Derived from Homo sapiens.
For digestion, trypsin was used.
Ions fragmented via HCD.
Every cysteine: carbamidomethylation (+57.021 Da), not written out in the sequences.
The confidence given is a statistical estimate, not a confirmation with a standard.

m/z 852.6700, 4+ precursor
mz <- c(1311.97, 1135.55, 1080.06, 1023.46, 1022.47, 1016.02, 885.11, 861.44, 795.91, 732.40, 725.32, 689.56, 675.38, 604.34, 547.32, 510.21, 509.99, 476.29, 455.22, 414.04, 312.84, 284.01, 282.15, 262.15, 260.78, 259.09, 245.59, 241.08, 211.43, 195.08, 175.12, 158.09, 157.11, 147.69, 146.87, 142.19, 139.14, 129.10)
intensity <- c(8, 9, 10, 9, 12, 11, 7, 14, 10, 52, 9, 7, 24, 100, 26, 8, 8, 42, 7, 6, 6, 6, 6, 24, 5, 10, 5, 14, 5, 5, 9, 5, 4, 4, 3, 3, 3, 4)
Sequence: AWDHVDGQILGQLRPLTEEEEEEGAGATLSR at M+1
Estimated confidence: 85%
Alternatives: none of these, probability 15%
Modified residues: none
Elemental formula: C145H228N42O53
Matched intensity: 73%
From protein: Baculoviral IAP repeat-containing protein 7 (BIRC7, Q96CA5)
Peak assignments: 157.11 is y1-H2O; 158.09 is y1-NH3; 175.12 is y1; 241.08 is int EE-H2O; 259.09 is int EE; 262.15 is y2; 476.29 is y4; 510.21 is b4; 547.32 is y5; 604.34 is y6; 675.38 is y7; 732.40 is y8; 861.44 is y9; 1022.47 is b9; 1080.06 is b19(2+); 1135.55 is b10